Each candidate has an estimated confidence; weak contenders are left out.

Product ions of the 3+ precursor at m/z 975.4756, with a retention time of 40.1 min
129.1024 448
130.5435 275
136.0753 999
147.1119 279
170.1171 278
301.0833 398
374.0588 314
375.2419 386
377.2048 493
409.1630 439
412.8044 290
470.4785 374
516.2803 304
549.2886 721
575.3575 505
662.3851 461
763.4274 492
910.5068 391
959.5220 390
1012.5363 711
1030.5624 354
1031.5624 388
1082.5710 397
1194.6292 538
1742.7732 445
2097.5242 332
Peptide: KHVTISPAEAYTDEN[+0.9840]GQATFTITATEK
Conf.: tentative
Annotated peaks: 136.08: immonium Y; 549.29: y5; 377.20: y3; 763.43: y7; 662.39: y6; 129.10: y1-H2O; 1082.57: y10; 147.11: y1

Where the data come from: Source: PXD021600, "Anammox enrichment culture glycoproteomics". The study covers Candidatus Kuenenia stuttgartensis and Candidatus Brocadia sapporoensis. Proteolysis was carried out with trypsin. Tandem mass spectra were obtained on Q Exactive by means of HCD fragmentation.